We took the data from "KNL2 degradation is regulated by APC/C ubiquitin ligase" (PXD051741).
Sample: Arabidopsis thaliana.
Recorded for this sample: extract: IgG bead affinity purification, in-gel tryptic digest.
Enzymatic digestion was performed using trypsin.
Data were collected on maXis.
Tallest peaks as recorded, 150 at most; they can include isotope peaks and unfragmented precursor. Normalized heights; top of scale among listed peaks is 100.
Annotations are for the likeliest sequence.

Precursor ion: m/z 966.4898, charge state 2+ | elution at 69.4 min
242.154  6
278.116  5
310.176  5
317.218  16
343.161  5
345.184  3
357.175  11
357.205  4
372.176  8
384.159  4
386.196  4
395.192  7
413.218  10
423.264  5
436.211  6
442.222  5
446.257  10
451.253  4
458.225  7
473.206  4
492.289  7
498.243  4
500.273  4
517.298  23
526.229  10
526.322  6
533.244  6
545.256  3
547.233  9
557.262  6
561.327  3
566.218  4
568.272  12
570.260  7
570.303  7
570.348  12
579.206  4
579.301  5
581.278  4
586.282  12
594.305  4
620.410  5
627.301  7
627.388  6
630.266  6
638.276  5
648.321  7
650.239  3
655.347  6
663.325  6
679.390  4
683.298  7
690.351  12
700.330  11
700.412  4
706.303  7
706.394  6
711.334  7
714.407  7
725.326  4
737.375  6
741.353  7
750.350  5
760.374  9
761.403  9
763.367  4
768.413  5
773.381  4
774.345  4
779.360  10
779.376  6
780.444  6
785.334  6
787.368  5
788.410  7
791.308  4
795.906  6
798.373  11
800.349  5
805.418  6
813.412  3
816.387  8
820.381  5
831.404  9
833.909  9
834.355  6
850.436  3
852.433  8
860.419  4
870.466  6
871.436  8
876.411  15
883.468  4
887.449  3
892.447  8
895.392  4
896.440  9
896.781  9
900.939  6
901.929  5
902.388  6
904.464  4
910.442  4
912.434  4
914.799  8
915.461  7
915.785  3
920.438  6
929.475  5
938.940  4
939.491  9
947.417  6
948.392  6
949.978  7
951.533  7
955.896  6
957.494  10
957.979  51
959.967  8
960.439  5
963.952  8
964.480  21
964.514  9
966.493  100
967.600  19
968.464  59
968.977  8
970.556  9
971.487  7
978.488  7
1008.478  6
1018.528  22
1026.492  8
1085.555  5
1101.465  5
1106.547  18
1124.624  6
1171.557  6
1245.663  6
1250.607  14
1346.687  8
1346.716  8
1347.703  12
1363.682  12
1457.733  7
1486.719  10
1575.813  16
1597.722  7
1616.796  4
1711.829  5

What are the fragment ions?
317.22 is y3, 357.18 is b3, 446.26 is y4, 458.23 is b4, 500.27 is y5-NH3, 517.30 is y5, 568.27 is b5-H2O, 586.28 is b5, 683.30 is b6-NH3, 700.33 is b6, 788.41 is y14 2+, 852.43 is y15 2+, 896.44 is b8-H2O, 900.94 is y16-H2O 2+, 957.49 is prec-H2O 2+, 957.98 is prec-NH3 2+, 966.49 is prec 2+, 1018.53 is y9, 1171.56 is b10, 1346.69 is y12, 1457.73 is y13-NH3, 1486.72 is b13, 1575.81 is y14, 1597.72 is b14-H2O, 1711.83 is b15-NH3

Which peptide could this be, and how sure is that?
LDQTQNTIQELMAELGK
Reliability: 0.99
Alternative assignments: none in contention

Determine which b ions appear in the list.
b3, b4, b5, b6, b10 and b13.

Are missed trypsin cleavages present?
None were missed.

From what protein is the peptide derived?
CIP1 (AXX17_At5g39600, A0A178U9B6), residues 479 to 495 (other genes whose proteins hold it: 2).

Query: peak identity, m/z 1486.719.
The ion at m/z 1486.719 is b13, corresponding to the first 13 residues (LDQTQNTIQELMA), charge 1+.